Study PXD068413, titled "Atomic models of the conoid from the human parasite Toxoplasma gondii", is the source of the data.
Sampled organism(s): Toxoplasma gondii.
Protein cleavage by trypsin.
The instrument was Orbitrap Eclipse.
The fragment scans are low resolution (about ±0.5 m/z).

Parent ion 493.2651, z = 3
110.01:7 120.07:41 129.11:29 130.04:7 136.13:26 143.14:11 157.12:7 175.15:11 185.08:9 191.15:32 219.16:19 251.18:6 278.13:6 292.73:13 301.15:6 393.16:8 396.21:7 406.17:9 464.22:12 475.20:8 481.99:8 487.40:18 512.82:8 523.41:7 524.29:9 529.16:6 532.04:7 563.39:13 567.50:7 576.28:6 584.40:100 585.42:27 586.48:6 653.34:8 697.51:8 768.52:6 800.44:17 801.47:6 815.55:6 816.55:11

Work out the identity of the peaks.
120.07 → Imm-F
136.13 → Imm-Y
157.12 → y1-H2O
175.15 → y1
191.15 → a2
219.16 → b2
292.73 → y5 2+
523.41 → y9 2+
584.40 → y5
585.42 → y5 M+1
697.51 → y6
768.52 → y7

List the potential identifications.
AFVDYNAIPPSKR 99%

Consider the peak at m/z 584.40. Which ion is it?
Peak m/z 584.40 -> y5: the last 5 residues (PPSKR), charge 1+.

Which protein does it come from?
Peptidase M16, alpha subunit, putative (TGME49_202680, S8GED8), residues 331 to 343.

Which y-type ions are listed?
y1, y5, y6, y7 and y9.

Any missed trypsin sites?
1, C-terminal to K12.